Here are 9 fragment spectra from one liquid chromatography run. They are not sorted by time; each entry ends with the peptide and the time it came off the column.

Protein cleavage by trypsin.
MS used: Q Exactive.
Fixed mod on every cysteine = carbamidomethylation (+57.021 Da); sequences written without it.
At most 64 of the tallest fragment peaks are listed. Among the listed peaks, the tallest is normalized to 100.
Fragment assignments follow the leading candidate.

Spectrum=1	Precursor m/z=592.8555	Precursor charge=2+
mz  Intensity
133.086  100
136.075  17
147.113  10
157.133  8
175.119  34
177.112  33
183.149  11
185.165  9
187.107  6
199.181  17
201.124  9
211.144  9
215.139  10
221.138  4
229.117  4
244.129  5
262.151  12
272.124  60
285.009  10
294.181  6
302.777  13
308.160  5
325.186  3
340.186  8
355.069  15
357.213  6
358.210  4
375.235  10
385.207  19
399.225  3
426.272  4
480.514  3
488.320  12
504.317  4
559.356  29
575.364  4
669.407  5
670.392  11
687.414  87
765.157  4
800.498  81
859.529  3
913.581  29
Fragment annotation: y6 = 687.41, y7 = 800.50, b3 = 272.12, y1 = 175.12, y8 = 913.58, y5 = 559.36, b4 = 385.21, y4 = 488.32, y2 = 262.15, y6-NH3 = 670.39, y3 = 375.24, int. LS = 201.12, a4 = 357.21, y6-H2O = 669.41, a3 = 244.13, int. LIQA = 426.27, y3-NH3 = 358.21
First choice: GDVLIQALLSR
Conf.: 99%
Not ruled out: -
RT (min): 83.9

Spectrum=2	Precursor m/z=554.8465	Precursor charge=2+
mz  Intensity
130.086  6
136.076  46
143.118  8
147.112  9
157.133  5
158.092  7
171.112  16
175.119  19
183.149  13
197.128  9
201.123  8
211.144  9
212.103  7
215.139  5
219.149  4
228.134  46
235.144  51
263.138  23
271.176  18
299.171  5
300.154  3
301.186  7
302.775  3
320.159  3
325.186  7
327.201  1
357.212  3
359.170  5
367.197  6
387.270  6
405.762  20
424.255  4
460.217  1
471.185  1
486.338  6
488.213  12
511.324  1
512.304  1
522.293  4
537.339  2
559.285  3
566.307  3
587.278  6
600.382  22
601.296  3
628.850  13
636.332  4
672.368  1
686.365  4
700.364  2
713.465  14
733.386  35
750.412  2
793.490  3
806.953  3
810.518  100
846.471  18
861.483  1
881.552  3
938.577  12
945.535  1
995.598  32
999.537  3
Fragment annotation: y7 = 810.52, b3 = 228.13, y10 = 995.60, y5 = 600.38, y7²⁺ = 405.76, y1 = 175.12, a4 = 271.18, b2 = 171.11, y6 = 713.47, int. PL-CO = 183.15, y9 = 938.58, int. PL = 211.14, a2 = 143.12, y1-NH3 = 158.09, int. PLN = 325.19, y3 = 387.27, y4 = 486.34, b4 = 299.17, int. PLNV = 424.26, y7-NH3 = 793.49, y8 = 881.55, int. PLNVL = 537.34, int. LNV = 327.20
First choice: LGGAPLNVLVR
Conf.: 99%
Not ruled out: -
RT (min): 66.1

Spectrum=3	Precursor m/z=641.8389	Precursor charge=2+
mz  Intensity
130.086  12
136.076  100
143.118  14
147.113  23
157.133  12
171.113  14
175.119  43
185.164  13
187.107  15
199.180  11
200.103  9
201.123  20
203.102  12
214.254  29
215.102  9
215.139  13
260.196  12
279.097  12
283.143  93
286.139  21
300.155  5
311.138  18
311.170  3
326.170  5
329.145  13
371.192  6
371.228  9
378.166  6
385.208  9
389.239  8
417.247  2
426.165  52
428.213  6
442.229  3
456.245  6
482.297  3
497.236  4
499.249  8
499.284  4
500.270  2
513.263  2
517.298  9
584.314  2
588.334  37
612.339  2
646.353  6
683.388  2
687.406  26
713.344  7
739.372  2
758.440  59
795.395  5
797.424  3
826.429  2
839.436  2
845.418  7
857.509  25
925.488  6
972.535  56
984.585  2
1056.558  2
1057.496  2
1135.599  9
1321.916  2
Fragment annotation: imm. Y = 136.08, a2 = 283.14, y7 = 758.44, y9 = 972.54, b3 = 426.17, y5 = 588.33, y6 = 687.41, y8 = 857.51, y1 = 147.11, int. DVA = 286.14, b2 = 311.14, int. DV-CO = 187.11, int. VA = 171.11, int. VA-CO = 143.12, int. AQE = 329.15, y1-NH3 = 130.09, y2 = 260.20, int. YD = 279.10, int. DV = 215.10, int. DVAV = 385.21, y10 = 1135.60, y4 = 517.30, int. AQ = 200.10, y3-H2O = 371.23, y3 = 389.24, int. QEL = 371.19, int. YDV = 378.17, int. VAQE = 428.21, y4-H2O = 499.28, int. AQEL = 442.23, y4-NH3 = 500.27
First choice: FYDVAVAQELK
Conf.: 99%
Not ruled out: -
RT (min): 60.3

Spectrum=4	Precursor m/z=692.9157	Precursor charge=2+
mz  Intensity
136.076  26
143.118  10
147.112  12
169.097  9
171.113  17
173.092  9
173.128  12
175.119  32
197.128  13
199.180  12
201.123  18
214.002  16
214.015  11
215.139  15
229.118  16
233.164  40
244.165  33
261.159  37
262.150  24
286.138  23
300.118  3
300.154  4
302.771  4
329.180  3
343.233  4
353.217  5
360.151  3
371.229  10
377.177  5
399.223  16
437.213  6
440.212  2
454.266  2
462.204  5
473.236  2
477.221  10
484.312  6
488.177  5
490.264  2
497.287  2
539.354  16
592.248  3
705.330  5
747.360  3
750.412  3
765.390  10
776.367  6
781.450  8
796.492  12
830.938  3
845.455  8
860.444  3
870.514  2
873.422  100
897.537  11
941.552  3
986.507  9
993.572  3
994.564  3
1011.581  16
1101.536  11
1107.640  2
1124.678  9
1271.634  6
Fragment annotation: a2 = 233.16, b2 = 261.16, y2 = 244.17, y10 = 1011.58, y5 = 539.35, y8 = 796.49, y1 = 147.11, y9 = 897.54, y3 = 343.23, int. INT = 329.18, int. NTGS = 360.15, y10-H2O = 993.57, y11-NH3 = 1107.64, y10-H2O²⁺ = 497.29
First choice: IFINTGSLPVVPK
Conf.: 99%
Not ruled out: -
RT (min): 73.1

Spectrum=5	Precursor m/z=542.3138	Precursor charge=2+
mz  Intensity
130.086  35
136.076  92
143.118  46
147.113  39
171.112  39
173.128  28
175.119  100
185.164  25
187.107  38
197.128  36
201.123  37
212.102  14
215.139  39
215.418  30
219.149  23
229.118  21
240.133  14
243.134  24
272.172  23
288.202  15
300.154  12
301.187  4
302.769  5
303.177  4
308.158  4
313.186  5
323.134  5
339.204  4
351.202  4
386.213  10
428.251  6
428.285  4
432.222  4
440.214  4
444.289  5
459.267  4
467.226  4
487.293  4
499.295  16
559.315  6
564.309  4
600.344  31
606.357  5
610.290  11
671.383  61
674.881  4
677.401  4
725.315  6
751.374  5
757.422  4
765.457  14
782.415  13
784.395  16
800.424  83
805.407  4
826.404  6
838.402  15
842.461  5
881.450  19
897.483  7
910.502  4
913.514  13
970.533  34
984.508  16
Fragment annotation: y1 = 175.12, y7 = 800.42, y6 = 671.38, a2 = 143.12, b2 = 171.11, y9 = 970.53, y5 = 600.34, y2 = 272.17, y4 = 499.30, y8 = 913.51, y7-H2O = 782.42, int. GIE = 300.15, y3 = 386.21
First choice: LGIEATLNPR
Conf.: 99%
Not ruled out: -
Further peaks fit a co-eluting peptide: VSGYAVNFVK (2+), giving y1 = 147.11, b2 = 187.11, y5 = 606.36, y6 = 677.40, b8 = 838.40, y8 = 897.48, y9 = 984.51
RT (min): 52.1

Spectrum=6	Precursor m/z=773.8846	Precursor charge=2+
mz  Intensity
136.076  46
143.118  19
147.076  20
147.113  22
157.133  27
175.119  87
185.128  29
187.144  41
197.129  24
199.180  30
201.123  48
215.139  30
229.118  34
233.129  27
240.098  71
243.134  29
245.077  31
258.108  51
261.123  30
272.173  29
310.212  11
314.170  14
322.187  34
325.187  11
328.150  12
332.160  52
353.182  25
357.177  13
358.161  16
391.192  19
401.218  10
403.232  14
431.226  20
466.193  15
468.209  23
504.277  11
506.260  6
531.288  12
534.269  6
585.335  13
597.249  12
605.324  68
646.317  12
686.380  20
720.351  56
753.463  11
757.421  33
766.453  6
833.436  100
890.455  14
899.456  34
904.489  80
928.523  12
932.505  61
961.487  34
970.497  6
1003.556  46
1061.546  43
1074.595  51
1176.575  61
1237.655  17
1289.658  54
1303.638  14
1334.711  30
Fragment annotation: y7 = 833.44, y1 = 175.12, b2-H2O = 240.10, y5 = 605.32, y8 = 932.51, y10 = 1176.58, y6 = 720.35, y11 = 1289.66, b2 = 258.11, y9 = 1061.55, b3-H2O = 353.18, b4-H2O = 468.21, y3 = 391.19, int. LDE = 358.16, int. QLD = 357.18, b5-H2O = 597.25, y4 = 504.28
First choice: EQLDEVLDTLTDR
Conf.: 99%
Not ruled out: -
RT (min): 78.6

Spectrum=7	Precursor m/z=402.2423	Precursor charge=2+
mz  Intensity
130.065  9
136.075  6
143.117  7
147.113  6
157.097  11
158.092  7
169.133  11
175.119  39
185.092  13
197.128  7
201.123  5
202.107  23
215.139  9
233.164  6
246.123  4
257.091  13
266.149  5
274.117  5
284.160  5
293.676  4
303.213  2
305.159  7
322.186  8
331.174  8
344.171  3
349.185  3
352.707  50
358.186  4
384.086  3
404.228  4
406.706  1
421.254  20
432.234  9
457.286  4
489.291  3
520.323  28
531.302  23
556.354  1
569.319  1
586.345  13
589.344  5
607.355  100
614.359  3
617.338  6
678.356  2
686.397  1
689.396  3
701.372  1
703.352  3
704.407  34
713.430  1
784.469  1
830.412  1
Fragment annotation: y5 = 607.36, y6²⁺ = 352.71, y1 = 175.12, y6 = 704.41, y4 = 520.32, y3 = 421.25, int. PS = 185.09, a2 = 169.13, int. PS-CO = 157.10, y2 = 322.19, y2-NH3 = 305.16, b2 = 197.13, y1-NH3 = 158.09, y5-H2O = 589.34, b3 = 284.16, b3-H2O = 266.15, y3-NH3 = 404.23, y6-H2O = 686.40
First choice: VPSVVFR
Conf.: 99%
Not ruled out: -
RT (min): 47.8

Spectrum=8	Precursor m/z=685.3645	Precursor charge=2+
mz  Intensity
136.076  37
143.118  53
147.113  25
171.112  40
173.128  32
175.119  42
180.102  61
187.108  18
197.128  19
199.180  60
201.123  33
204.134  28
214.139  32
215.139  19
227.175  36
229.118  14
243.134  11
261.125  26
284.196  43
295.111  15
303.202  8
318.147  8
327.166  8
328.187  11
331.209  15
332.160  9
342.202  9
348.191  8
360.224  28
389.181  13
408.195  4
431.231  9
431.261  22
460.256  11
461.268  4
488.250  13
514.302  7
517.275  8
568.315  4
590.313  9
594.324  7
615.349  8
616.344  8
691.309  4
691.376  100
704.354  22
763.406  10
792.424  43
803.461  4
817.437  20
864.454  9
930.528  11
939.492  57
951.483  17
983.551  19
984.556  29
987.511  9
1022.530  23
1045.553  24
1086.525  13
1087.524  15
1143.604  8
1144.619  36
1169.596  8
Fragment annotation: y7 = 691.38, y9 = 939.49, a2 = 143.12, y8 = 792.42, b3 = 284.20, b2 = 171.11, imm. Y = 136.08, y2 = 204.13, y4 = 360.22, y1 = 147.11, y10-CH4SO = 1022.53, y5 = 431.26, y2-NH3 = 187.11, y10 isotope = 1087.52, int. PYAG = 389.18, int. PYAGV = 488.25, y10 = 1086.53, int. PYA = 332.16, b4 = 431.23, b6-CH4SO = 615.35, y3 = 303.20, b5-CH4SO = 514.30, y6 = 594.32, int. LM[Oxidation]F = 408.20
First choice: GILM[Oxidation]FTPYAGVGK
Conf.: 99%
Not ruled out: -
RT (min): 71.9

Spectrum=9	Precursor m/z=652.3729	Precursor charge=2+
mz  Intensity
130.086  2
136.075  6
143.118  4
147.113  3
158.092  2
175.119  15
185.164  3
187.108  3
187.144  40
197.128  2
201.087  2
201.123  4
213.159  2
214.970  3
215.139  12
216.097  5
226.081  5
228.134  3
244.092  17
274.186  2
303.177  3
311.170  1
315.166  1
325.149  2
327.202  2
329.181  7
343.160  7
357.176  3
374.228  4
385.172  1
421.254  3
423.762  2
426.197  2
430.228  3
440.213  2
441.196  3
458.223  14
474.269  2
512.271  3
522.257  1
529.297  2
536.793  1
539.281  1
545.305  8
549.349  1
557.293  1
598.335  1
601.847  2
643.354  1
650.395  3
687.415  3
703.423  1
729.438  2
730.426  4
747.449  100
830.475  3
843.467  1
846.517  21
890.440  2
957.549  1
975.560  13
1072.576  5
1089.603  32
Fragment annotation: y6 = 747.45, a2 = 187.14, y9 = 1089.60, y7 = 846.52, int. NE = 244.09, y1 = 175.12, b4 = 458.22, y8 = 975.56, b2 = 215.14, y9²⁺ = 545.31, int. NEV = 343.16, b3 = 329.18, y9-NH3 = 1072.58, int. NE-H2O = 226.08, int. NE-CO = 216.10, y6-NH3 = 730.43, y6²⁺ = 374.23, a4 = 430.23, y3 = 421.25, int. LN = 228.13, b4-NH3 = 441.20, int. LNE = 357.18, y5 = 650.40, y7²⁺ = 423.76, b2-H2O = 197.13, y10²⁺ = 601.85, int. PTK = 327.20, int. NEV-H2O = 325.15, y2 = 274.19, y1-NH3 = 158.09, b4-H2O = 440.21, int. PTKF = 474.27, y6-H2O = 729.44, a5 = 529.30, y8-H2O = 957.55, y9-NH3²⁺ = 536.79, b5 = 557.29, y4 = 549.35, b5-H2O = 539.28, b3-H2O = 311.17
First choice: TLNEVPTKFVR
Conf.: 99%
Not ruled out: -
RT (min): 46.2